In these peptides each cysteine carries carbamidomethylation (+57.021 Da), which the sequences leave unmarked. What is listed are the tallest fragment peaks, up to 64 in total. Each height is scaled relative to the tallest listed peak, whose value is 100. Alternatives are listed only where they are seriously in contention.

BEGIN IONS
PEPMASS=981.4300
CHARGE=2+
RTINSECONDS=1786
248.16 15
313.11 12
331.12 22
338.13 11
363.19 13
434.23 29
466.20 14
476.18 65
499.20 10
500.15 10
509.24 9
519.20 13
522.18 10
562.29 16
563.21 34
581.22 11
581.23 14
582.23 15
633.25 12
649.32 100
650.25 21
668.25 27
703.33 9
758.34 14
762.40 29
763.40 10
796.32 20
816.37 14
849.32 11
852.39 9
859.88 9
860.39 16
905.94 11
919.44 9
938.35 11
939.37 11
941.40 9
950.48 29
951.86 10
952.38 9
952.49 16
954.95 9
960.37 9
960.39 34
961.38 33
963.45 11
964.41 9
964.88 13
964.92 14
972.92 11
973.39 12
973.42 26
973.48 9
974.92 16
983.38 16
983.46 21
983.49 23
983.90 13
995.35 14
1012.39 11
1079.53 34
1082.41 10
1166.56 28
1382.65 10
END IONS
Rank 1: DQSYSSQSESTLSQADTK (confidence 99%)
Modifications: none
Formula: C78H124N22O37
Calculated monoisotopic mass: 1960.8498 Da
Explained intensity: 55%
Peptide ends: one end was not made by the enzyme
Stretches of unproven order: D1-Q2, Y4-S5, S10-T11, T17-K18
Fragment annotation: 248.16 = y2 | 313.11 = b3-H2O | 331.12 = b3 | 363.19 = y3 | 434.23 = y4 | 476.18 = b4-H2O | 562.29 = y5 | 563.21 = b5-H2O | 581.22 = b5 | 649.32 = y6 | 650.25 = b6-H2O | 668.25 = b6 | 762.40 = y7 | 796.32 = b7 | 816.37 = y15++ | 859.88 = y16++ | 860.39 = y16++ 13C | 950.48 = y9 | 972.92 = prec-NH3++ | 973.42 = prec-NH3++ 13C | 995.35 = b9-NH3 | 1012.39 = b9 | 1079.53 = y10 | 1082.41 = b10-NH3 | 1166.56 = y11

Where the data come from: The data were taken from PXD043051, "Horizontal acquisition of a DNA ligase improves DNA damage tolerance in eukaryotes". The material is from Adineta vaga. Protein digestion was performed with trypsin. Which instrument? timsTOF Pro.